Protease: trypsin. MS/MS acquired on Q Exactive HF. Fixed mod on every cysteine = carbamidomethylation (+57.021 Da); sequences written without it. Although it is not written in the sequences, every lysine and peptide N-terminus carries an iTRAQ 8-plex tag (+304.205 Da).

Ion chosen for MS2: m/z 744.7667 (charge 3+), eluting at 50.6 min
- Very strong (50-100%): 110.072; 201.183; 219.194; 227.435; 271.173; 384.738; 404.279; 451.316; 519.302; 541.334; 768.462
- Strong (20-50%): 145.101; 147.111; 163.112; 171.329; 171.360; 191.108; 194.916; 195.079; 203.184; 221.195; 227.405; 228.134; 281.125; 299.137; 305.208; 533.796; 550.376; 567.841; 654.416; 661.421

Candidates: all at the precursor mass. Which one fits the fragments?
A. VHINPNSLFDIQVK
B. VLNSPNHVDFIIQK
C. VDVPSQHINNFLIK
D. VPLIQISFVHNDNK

Select A (VHINPNSLFDIQVK). Matches among the b and y ions: 9 for A, 3 for B, 3 for C and 2 for D.

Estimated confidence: 99%
Fragment ions:
y1	451.316
y2	550.376
b1	404.279
b2	541.334
b2^2	271.173
b3	654.416
b4	768.462
b4^2	384.738
b7^2	533.796
y3-NH3	661.421
internal-IN	228.134
H immonium	110.072